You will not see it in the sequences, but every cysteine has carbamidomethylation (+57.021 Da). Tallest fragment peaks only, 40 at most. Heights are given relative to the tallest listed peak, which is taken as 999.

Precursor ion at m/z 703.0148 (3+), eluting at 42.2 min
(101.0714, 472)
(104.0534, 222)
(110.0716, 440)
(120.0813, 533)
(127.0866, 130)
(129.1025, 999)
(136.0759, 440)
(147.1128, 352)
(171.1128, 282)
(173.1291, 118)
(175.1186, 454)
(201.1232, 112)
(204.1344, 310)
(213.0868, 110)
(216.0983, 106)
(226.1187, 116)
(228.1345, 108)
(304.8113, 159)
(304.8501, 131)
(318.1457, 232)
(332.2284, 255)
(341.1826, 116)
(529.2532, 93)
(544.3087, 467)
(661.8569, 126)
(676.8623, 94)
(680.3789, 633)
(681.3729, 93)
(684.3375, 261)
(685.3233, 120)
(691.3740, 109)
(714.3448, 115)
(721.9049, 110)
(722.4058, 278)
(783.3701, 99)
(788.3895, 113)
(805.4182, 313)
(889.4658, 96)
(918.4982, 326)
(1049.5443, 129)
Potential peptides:
1) TPQQTSASQQMLNFPDKGK with an M+1 precursor (90%)
Share of listed intensity explained: 53%
From protein: SWI/SNF complex subunit SMARCC2 (SMARCC2, Q8TAQ2)
Precursor neutral mass: 2106.023 Da (M+1 peak)
Order not fixed by the main ion series: T1-A7, S8-Q10, P15-D16
Identified fragments:
147.1128	y1
204.1344	y2
332.2284	y3
544.3087	y5
691.3740	y6
805.4182	y7
918.4982	y8
1049.5443	y9
714.3448	b7
129.1025	y1-H2O
788.3895	y7-NH3
783.3701	b8-H2O
171.1128	a2
341.1826	internal PDK
101.0714	Q immonium
104.0534	M immonium
120.0813	F immonium

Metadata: Sample species: Homo sapiens. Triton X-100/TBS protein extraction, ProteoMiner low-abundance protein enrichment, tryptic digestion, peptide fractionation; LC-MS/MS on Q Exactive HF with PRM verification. Conditions of this sample: material: liver tissue; method: LC-MS/MS, Q Exactive HF. For digestion, trypsin was used. Peptide fragmentation: HCD.